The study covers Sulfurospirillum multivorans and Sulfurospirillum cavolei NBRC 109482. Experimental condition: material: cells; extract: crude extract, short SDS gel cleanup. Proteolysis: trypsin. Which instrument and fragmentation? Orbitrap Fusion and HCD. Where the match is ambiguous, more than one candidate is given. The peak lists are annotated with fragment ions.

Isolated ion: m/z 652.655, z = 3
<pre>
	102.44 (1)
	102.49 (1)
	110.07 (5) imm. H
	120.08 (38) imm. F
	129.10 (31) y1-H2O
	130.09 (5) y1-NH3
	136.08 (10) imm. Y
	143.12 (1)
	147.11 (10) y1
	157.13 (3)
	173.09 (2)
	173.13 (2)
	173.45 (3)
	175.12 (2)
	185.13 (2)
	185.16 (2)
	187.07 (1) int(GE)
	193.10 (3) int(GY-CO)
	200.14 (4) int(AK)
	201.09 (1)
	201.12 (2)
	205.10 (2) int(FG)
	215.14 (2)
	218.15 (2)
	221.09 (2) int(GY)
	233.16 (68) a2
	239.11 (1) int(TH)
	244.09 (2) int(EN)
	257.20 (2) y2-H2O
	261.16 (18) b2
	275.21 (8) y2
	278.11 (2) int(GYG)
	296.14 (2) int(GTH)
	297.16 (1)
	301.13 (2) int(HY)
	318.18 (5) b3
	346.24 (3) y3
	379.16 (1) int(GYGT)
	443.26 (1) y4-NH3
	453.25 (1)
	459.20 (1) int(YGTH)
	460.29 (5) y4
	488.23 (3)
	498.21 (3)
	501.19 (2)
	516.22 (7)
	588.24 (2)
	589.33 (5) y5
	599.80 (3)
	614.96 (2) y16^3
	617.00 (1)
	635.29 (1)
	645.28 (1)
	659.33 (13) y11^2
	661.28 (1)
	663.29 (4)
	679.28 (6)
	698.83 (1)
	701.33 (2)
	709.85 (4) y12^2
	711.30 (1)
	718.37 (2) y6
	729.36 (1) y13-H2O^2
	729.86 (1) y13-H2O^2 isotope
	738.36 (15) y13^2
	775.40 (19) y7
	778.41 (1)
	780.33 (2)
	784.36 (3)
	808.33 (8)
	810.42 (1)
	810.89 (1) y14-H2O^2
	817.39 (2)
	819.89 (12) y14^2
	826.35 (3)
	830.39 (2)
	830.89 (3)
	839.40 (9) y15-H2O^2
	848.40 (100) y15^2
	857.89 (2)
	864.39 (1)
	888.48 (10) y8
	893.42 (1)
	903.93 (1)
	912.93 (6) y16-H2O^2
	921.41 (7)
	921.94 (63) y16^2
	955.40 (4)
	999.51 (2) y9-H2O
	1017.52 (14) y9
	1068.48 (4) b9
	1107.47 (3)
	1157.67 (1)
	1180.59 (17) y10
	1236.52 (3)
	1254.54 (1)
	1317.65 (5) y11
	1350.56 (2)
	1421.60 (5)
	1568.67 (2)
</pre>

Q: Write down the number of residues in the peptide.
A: It has 17 residues.

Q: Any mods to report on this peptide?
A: No, none to report.

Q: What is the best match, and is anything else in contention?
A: IFGYGTHYEIGEENAKK (99%)